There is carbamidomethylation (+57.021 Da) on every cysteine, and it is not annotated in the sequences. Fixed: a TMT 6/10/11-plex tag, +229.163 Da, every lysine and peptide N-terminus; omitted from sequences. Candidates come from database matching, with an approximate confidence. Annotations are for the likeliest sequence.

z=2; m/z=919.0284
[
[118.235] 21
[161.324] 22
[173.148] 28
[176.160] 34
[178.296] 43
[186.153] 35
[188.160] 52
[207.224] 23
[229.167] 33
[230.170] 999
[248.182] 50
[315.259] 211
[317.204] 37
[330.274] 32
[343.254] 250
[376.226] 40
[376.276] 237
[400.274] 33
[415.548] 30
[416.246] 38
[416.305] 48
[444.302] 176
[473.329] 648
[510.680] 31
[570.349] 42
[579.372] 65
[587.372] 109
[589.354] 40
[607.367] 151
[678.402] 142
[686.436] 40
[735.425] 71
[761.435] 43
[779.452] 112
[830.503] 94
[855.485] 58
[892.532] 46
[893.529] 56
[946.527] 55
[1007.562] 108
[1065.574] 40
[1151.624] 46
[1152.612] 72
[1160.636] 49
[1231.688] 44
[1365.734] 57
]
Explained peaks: 376.28 -> y1 | 473.33 -> y2 | 587.37 -> y3 | 686.44 -> y4 | 343.25 -> b1 | 444.30 -> b2 | 607.37 -> b3 | 678.40 -> b4 | 779.45 -> b5 | 892.53 -> b6 | 1007.56 -> b7 | 1151.62 -> b9 | 570.35 -> y3-NH3 | 589.35 -> b3-H2O | 761.44 -> b5-H2O | 315.26 -> a1 | 416.31 -> a2 | 579.37 -> a3 | 230.17 -> intact tag
Ranking:
1. LTYATIDGSVNPK (0.99)
Molecular formula: C77[13C]8H139N17[15N]2O25; Calculated mass: 1836.0399 Da; Matched intensity: 75%; Cleavages seen: 11 of 12

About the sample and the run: Species listed for the study: Homo sapiens and Mus musculus. Conditions of this sample: method: TMT isobaric labelling, high pH reversed-phase fractionation, nanoLC-MS/MS DDA; fraction: fraction 3. Proteolytic enzyme: trypsin. Method used for fragmentation: HCD.